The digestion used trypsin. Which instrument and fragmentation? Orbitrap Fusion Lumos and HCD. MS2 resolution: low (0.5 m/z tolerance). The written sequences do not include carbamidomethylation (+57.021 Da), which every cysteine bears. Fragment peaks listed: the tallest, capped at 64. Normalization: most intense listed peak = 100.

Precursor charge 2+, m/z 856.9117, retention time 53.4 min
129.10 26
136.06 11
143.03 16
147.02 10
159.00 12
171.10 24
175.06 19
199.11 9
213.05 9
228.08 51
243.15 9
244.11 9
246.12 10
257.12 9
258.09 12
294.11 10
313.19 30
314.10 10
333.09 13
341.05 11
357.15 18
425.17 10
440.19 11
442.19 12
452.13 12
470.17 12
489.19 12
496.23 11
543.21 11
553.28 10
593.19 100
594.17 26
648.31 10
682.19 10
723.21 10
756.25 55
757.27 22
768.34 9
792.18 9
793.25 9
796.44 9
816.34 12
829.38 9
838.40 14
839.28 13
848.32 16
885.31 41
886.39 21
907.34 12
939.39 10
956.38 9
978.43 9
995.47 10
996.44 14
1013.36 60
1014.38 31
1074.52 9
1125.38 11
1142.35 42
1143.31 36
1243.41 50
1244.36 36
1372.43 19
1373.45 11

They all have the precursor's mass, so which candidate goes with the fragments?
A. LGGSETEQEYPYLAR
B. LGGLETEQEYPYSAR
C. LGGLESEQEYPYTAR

B = LGGLETEQEYPYSAR. In terms of matched b and y ions, the counts are 4 for A, 15 for B and 8 for C.

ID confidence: 99%
Fragment assignments:
mz,ion
136.06,immonium Y
143.03,a2
171.10,b2
175.06,y1
228.08,b3
246.12,y2
313.19,a4
333.09,y3
341.05,b4
442.19,a5
452.13,b5-H2O
470.17,b5
496.23,y4
543.21,a6
553.28,b6-H2O
593.19,y5
594.17,y5 isotope
682.19,b7-H2O
756.25,y6
757.27,y6 isotope
885.31,y7
886.39,y7 isotope
939.39,b9-H2O
1013.36,y8
1014.38,y8 isotope
1125.38,y9-NH3
1142.35,y9
1143.31,y9 isotope
1243.41,y10
1244.36,y10 isotope
1372.43,y11
1373.45,y11 isotope